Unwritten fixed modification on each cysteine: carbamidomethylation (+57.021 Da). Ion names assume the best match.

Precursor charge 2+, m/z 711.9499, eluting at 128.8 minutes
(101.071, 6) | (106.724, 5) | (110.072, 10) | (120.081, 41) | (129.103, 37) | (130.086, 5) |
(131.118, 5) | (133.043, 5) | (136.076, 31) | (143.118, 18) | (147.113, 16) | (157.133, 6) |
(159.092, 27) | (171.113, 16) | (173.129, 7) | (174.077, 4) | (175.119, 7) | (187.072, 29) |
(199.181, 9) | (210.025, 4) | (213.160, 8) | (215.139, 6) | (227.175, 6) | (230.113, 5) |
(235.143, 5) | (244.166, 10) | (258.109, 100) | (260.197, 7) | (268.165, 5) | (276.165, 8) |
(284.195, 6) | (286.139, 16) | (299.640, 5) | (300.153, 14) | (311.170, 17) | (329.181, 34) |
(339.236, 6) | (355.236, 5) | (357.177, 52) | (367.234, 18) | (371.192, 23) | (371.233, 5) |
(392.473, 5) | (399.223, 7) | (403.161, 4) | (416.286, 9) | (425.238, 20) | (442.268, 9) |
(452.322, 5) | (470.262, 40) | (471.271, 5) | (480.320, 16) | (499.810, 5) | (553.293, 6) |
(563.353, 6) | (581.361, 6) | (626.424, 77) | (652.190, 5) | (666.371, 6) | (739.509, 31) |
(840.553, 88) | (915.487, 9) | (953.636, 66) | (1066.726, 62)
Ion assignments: 129.103 -> y(1)-H2O; 130.086 -> y(1)-NH3; 143.118 -> internal-AV-CO; 147.113 -> y(1); 171.113 -> internal-AV; 187.072 -> b(2); 199.181 -> internal-LI-CO; 213.160 -> internal-VL; 215.139 -> internal-IT; 227.175 -> internal-LI; 230.113 -> a(3); 258.109 -> b(3); 260.197 -> y(2); 268.165 -> internal-PLG; 284.195 -> internal-AVL; 286.139 -> internal-DAV; 329.181 -> a(4); 357.177 -> b(4); 367.234 -> internal-PLGV; 399.223 -> internal-DAVL; 416.286 -> y(4); 442.268 -> a(5); 470.262 -> b(5); 480.320 -> internal-PLGVL; 626.424 -> y(6); 739.509 -> y(7); 840.553 -> y(8); 953.636 -> y(9); 1066.726 -> y(10)
ID: ADAVLITLPLGVLK - 0.99
Mods: none
Monoisotopic mass: 1421.8858 Da
Error: -0.4 ppm
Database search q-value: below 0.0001
Protein match: SWIRM domain-containing protein (NEMVEDRAFT_v1g105193, A7S5A0)
Organism: Nematostella vectensis
Measured neutral mass: 1421.885 Da

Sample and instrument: organism=Nematostella vectensis. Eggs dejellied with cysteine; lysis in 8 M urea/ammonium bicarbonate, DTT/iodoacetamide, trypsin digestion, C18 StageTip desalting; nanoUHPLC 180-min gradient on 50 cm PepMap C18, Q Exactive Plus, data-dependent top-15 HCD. The peptides come from proteins digested with trypsin. Note that fragmentation was by HCD.